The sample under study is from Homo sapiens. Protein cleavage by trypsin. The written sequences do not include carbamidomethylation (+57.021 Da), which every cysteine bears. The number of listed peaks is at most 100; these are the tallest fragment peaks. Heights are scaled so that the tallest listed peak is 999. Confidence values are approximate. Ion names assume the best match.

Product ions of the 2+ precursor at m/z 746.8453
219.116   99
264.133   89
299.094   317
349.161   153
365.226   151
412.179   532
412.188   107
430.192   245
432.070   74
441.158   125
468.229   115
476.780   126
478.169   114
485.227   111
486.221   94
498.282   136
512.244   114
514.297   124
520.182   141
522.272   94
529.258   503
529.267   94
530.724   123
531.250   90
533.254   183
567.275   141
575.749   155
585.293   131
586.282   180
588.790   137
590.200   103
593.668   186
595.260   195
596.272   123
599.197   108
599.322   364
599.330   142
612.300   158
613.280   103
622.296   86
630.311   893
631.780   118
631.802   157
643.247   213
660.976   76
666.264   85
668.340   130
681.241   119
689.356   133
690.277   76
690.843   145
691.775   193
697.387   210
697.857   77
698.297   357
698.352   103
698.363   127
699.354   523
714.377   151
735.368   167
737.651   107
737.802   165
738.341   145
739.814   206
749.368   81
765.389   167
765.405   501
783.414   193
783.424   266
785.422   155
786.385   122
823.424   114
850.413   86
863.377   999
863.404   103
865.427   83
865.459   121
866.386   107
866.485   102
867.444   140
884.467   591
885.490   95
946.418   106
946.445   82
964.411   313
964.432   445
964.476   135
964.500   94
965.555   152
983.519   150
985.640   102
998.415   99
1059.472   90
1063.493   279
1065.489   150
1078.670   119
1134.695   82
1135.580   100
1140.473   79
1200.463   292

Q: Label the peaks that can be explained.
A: 599.330: y5 | 863.377: y7 | 964.432: y8 | 1063.493: y9 | 588.790: y10^2 | 430.192: b4 | 529.258: b5 | 630.311: b6 | 668.340: y6-H3PO4 | 765.405: y7-H3PO4 | 946.418: y8-H2O | 299.094: b3-H2O | 412.179: b4-H2O | 512.244: b5-NH3 | 612.300: b6-H2O | 613.280: b6-NH3 | 697.857: precursor-H3PO4^2 | 738.341: precursor-NH3^2 | 698.352: precursor-H3PO4^2 iso1 | 698.363: precursor-H3PO4^2 iso1

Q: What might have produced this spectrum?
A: NDSLVTPS[+79.9663]PQQAR
Probability: 99%

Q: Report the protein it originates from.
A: Isoform 2 of Mitochondrial fission factor (MFF, Q9GZY8-2), residues 144 to 156.

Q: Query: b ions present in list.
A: b4, b5 and b6.

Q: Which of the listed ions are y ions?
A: y5, y7, y8, y9 and y10.

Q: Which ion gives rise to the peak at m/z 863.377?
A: m/z: 863.377 | Ion: y7 | Description: the last 7 residues (PSPQQAR), charge 1+